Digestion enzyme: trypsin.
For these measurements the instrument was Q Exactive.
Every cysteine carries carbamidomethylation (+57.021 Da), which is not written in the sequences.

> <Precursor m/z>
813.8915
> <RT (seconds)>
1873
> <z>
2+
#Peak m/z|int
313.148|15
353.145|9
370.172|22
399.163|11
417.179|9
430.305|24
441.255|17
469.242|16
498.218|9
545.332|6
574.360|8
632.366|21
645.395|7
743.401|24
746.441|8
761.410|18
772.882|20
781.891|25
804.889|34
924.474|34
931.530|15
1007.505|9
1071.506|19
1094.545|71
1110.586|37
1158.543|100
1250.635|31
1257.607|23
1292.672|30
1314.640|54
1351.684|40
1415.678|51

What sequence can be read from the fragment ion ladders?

Charge 2+ and m/z 813.8915 put the neutral mass of the precursor at 1625.768 Da.

y series, reading in from the C-terminus, initial value water plus a proton (19.018):
y? 430.305: +411.287 = a gap of unknown composition
y? 545.332: +115.027 = D
y? 632.366: +87.034 = S
y? 761.410: +129.044 = E
y? 924.474: +163.064 = Y
y? 1071.506: +147.032 = M(+15.99)
y? 1158.543: +87.037 = S
y? 1257.607: +99.064 = V
y? 1314.640: +57.033 = G
y? 1415.678: +101.038 = T
From the last y ion to the whole peptide (MH+): 211.10 = tentatively N + P, order unknown

b series (read from the N-terminus; start 1.007, a proton):
b? 313.148: +312.141 = a gap of unknown composition
b? 370.172: +57.024 = G
b? 469.242: +99.070 = V

Partial sequence: [211.10 Da]TGVSM[Oxidation]YESD[411.287 Da].

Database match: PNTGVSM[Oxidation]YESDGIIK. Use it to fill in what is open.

211.10: PN, 211.096 by calculation
411.287: GIIK, 411.285 by calculation
The peptide's calculated mass is 1625.761 Da.

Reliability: 99%
Peak annotations:
m/z 313.15: b3
m/z 353.15: b4-NH3
m/z 370.17: b4
m/z 430.31: y4
m/z 469.24: b5
m/z 545.33: y5
m/z 632.37: y6
m/z 743.40: y7-H2O
m/z 761.41: y7
m/z 781.89: p-CH4SO^2
m/z 804.89: p-H2O^2
m/z 924.47: y8
m/z 1007.51: y9-CH4SO
m/z 1071.51: y9
m/z 1094.55: y10-CH4SO
m/z 1158.54: y10
m/z 1250.64: y12-CH4SO
m/z 1257.61: y11
m/z 1314.64: y12
m/z 1351.68: y13-CH4SO
m/z 1415.68: y13